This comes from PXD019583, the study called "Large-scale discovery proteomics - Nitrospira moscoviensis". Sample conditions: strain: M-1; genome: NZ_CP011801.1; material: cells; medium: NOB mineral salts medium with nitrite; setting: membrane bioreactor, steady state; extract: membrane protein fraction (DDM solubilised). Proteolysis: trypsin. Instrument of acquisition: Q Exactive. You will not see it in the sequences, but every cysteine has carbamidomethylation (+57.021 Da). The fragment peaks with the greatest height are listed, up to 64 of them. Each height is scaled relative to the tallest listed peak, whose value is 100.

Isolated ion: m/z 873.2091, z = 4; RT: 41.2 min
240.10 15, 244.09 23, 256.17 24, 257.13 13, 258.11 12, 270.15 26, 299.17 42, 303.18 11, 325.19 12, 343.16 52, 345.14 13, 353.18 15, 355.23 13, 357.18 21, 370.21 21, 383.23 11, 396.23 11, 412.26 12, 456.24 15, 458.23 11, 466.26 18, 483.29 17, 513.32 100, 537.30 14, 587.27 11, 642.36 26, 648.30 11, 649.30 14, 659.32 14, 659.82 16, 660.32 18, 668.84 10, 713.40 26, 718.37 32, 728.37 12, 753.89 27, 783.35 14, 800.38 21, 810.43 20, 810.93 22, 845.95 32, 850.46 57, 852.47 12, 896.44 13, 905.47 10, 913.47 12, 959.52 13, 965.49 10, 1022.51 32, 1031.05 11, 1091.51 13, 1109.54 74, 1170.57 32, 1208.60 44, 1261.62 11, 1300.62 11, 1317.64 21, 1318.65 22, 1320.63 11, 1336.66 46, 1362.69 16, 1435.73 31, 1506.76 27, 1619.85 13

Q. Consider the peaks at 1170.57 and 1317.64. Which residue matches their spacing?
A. The residue matching the gap of 147.07 is phenylalanine (F), residue mass 147.07.

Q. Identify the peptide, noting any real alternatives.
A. VNELTNELEQFLAANLALAVQVSGDHAEPIQR
Match probability: 99%
Also possible: none close

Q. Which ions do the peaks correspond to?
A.
- int(EQ-H2O), 240.10
- int(NE), 244.09
- int(LAA), 256.17
- int(AAN), 257.13
- int(EQ), 258.11
- int(ANL), 299.17
- y2, 303.18
- b3, 343.16
- int(TNE), 345.14
- int(ALAV), 355.23
- int(NEL), 357.18
- int(LAAN), 370.21
- int(NLAL), 412.26
- b4, 456.24
- int(NELT), 458.23
- y4, 513.32
- y5, 642.36
- y12-H2O++, 659.82
- y12-NH3++, 660.32
- y12++, 668.84
- y6, 713.40
- y13++, 718.37
- y14++, 753.89
- b7-NH3, 783.35
- b7, 800.38
- y15++, 810.43
- y15++ isotope, 810.93
- y16++, 845.95
- y7, 850.46
- b8-NH3, 896.44
- b8, 913.47
- y18++, 959.52
- y8, 965.49
- y9, 1022.51
- y10, 1109.54
- b10, 1170.57
- y11, 1208.60
- b11-NH3, 1300.62
- b11, 1317.64
- y12-H2O, 1318.65
- y12, 1336.66
- y13, 1435.73
- y14, 1506.76
- y15, 1619.85

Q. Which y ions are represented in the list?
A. y2, y4, y5, y6, y7, y8, y9, y10, y11, y12, y13, y14, y15, y16 and y18.

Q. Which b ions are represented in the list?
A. b3, b4, b7, b8, b10 and b11.